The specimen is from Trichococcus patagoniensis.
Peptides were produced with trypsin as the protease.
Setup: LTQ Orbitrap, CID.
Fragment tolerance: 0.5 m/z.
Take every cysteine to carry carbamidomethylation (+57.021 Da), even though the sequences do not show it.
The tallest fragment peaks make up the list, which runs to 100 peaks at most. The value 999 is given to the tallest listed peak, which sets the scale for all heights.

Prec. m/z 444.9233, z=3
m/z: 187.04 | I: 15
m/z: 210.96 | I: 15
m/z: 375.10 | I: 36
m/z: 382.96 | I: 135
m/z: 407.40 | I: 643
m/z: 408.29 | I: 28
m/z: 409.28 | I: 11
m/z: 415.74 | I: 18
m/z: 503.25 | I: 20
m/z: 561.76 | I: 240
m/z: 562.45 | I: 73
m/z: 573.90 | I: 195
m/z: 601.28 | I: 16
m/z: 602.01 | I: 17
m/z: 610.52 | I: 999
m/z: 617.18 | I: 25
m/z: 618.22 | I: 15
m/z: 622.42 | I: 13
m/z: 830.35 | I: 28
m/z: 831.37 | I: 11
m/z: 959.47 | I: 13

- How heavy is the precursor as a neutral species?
  By the relation M = (m/z − 1.00728) × 3, M is 1331.748 Da.

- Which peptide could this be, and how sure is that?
  IPYEVLDKISR (near certain)

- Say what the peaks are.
  - 375.10: y(3)
- 407.40: y(10)(3+)
- 561.76: y(9)(2+)
- 610.52: y(10)(2+)
- 618.22: y(5)
- 959.47: y(8)